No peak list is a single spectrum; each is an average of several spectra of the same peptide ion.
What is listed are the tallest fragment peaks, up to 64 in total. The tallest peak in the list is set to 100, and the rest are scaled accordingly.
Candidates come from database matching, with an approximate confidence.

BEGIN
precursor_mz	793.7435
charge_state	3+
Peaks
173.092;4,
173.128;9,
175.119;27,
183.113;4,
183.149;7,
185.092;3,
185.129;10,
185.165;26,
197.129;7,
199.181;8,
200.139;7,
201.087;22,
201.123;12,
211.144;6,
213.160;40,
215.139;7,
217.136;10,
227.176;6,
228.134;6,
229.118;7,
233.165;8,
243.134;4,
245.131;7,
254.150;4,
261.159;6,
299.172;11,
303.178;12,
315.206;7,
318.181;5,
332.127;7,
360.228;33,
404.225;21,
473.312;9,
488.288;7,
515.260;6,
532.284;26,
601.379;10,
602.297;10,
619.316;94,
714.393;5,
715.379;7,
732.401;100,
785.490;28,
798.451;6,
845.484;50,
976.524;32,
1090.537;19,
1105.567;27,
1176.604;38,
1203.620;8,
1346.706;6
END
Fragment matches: 173.092 [int(AE-28)], 173.128 [int(IS-28)], 175.119 [y1], 183.113 [int(IS-18)], 185.129 [int(IA)], 185.165 [a2], 199.181 [int(II-28)], 201.087 [int(AE)], 201.123 [int(IS)], 213.160 [b2], 217.136 [int(MI-28)], 227.176 [int(II)], 233.165 [int(FL-28)], 245.131 [int(MI)], 261.159 [int(FL)], 299.172 [int(LGAG)], 303.178 [y2], 318.181 [int(FLG)], 332.127 [int(AEM)], 360.228 [b3], 404.225 [y3], 473.312 [b4], 515.260 [y4-17], 532.284 [y4], 619.316 [y5], 714.393 [y6-18], 715.379 [y6-17], 732.401 [y6], 798.451 [b9-18], 845.484 [y7], 976.524 [y8], 1090.537 [b12], 1105.567 [y9], 1176.604 [y10], 1203.620 [b13], 1346.706 [y12]
ID: IVFLGAGSAGC[Carbamidomethyl]GIAEMIISQTQR (very strong)
Modifications: carbamidomethylation on C11
Calculated mass: 2378.2086 Da
Intensity explained: 86%
Bonds covered: 15 of 22
Source protein: NAD-dependent malic enzyme (maeA, P26616)
Position in protein: 298-320
Taxon: Escherichia coli

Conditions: Derived from Escherichia coli. The spectra were recorded with HCD fragmentation.